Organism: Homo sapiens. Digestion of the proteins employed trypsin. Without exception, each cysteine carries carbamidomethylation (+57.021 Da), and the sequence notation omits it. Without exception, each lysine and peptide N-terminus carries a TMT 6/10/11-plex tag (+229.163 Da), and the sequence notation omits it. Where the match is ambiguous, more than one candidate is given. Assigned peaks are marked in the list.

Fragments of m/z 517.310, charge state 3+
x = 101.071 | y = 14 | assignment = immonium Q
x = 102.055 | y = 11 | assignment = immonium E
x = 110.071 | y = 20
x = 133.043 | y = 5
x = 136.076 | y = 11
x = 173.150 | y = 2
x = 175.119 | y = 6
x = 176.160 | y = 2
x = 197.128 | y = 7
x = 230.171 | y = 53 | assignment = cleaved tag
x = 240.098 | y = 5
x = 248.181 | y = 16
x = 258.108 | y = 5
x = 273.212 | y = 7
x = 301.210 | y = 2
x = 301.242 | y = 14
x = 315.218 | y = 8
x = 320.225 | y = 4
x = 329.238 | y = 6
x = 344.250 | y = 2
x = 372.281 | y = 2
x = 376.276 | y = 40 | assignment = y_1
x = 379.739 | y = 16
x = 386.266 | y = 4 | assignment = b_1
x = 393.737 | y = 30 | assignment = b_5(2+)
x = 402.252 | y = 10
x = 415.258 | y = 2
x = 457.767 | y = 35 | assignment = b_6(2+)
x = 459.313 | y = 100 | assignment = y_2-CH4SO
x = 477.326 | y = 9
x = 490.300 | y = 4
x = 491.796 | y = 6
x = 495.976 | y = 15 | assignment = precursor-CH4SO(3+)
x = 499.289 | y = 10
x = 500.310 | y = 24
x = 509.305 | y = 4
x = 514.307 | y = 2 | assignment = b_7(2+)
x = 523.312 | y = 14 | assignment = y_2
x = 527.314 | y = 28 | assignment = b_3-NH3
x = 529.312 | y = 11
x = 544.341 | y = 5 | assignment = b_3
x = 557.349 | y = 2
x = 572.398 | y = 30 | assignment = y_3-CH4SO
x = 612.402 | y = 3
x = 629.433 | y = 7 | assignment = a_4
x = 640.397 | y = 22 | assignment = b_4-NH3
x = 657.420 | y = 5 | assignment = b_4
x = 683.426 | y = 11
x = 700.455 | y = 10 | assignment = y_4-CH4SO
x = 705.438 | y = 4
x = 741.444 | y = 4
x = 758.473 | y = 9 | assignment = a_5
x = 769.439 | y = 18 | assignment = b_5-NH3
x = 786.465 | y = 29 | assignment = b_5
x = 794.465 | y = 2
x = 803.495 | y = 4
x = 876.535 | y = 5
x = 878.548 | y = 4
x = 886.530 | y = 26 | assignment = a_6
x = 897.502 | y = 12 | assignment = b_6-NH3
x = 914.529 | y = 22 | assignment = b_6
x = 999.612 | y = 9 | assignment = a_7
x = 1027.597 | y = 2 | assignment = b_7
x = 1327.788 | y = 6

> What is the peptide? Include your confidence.
RGTLEQIM[Oxidation]K (prob. 99%)

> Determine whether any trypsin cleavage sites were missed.
Cleavage did not occur after R1; the total is 1.